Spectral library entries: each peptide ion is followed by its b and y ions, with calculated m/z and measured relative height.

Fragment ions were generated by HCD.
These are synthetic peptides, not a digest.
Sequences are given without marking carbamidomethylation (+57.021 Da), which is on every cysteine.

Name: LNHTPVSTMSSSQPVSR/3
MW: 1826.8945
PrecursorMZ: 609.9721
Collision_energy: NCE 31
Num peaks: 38
175.119 403 y1
228.134 38 b2
229.640 89 y4++
262.151 146 y2
282.150 36 b5++
293.669 8 y5++
331.685 5 b6++
337.185 59 y6++
361.219 28 y3
365.193 257 b3
375.201 13 b7++
425.725 43 b8++
458.272 999 y4
466.241 272 b4
489.737 17 y9++
491.245 58 b9++
534.761 39 b10++
540.261 6 y10++
563.294 11 b5
578.277 30 b11++
583.777 20 y11++
586.331 196 y5
662.362 132 b6
673.363 251 y6
732.362 16 y14++
734.348 17 b14++
749.394 67 b7
760.395 248 y7
783.883 11 b15++
847.427 586 y8
850.442 117 b8
978.467 59 y9
981.482 46 b9
1068.514 6 b10
1079.515 9 y10
1155.546 20 b11
1166.547 13 y11
1370.637 4 b13

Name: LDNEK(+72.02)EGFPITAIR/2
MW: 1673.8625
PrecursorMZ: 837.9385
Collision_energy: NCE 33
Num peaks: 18
175.119 309 y1
229.118 144 b2
288.203 106 y2
343.161 118 b3
359.240 85 y3
460.288 189 y4
472.204 125 b4
573.372 32 y5
670.425 944 y6
672.320 39 b5
801.362 18 b6
817.493 179 y7
874.515 999 y8
1003.557 862 y9
1203.673 457 y10
1332.716 95 y11
1446.759 22 y12
1561.786 32 y13

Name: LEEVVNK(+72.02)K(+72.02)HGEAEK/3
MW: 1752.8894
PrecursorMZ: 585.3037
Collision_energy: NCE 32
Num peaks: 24
147.113 556 y1
243.134 999 b2
267.132 10 y5++
276.155 154 y2
335.661 87 y6++
347.193 154 y3
372.177 391 b3
471.245 239 b4
476.235 19 y4
533.257 240 y5
535.777 153 y8++
592.799 443 y9++
642.333 615 y10++
670.315 408 y6
684.356 57 b6
691.867 239 y11++
756.389 724 y12++
804.399 65 b13++
820.910 485 y13++
870.432 202 y7
1070.548 126 y8
1184.591 333 y9
1283.659 142 y10
1407.711 26 b11